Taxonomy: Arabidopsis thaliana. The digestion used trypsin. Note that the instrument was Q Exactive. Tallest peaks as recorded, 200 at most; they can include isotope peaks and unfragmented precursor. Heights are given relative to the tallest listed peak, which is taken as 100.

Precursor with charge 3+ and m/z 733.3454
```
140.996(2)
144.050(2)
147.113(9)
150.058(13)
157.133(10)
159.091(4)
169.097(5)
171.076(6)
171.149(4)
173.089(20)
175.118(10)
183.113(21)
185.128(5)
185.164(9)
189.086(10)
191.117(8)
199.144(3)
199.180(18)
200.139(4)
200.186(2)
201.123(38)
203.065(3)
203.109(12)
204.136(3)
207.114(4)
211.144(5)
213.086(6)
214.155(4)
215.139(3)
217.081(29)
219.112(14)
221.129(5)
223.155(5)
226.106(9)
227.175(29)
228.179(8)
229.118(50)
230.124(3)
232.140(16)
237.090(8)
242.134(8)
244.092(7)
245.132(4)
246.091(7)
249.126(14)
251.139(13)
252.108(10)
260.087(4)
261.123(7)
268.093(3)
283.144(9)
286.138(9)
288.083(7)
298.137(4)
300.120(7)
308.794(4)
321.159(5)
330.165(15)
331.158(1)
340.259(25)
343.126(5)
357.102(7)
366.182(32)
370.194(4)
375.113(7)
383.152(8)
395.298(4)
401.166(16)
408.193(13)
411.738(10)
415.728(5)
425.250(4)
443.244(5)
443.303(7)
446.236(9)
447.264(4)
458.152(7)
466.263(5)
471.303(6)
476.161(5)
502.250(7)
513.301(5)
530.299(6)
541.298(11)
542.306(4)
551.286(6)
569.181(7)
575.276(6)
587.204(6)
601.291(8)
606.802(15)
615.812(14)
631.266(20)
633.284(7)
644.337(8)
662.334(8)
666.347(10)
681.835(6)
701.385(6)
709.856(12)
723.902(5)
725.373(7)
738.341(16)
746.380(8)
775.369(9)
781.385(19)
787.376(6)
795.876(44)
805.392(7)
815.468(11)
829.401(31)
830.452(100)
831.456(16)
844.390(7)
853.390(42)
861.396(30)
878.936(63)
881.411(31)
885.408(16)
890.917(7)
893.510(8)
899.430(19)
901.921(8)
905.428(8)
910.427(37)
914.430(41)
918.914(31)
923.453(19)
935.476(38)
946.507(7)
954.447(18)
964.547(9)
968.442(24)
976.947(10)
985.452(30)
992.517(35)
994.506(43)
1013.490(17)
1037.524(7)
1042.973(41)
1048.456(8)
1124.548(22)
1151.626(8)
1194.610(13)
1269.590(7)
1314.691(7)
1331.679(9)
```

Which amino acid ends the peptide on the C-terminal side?
M, that is, methionine.

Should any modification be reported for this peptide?
No, nothing to report.

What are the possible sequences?
* IDGDSTETANSLLHIHNMVM | 99%

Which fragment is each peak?
b2	229.12
y8	994.51
y19++	1042.97
a2	201.12
y7	881.41
y18++	985.45
y5	631.27
y16++	899.43
b4	401.17
y2	249.13
y1	150.06
y10	1194.61
y18-NH3++	976.95
b3	286.14
b15-H2O++	775.37
b4-H2O	383.15
HIHN internal	502.25
DGD internal	288.08
DGDS internal	375.11
b16-NH3++	844.39
y16-NH3++	890.92
y14++	805.39
y12-NH3++	681.84
GDS internal	260.09
b2 isotope	230.12

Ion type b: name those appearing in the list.
b2, b3 and b4.

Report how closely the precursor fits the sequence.
The error is 0.0 ppm relative to the theoretical m/z of 733.3454.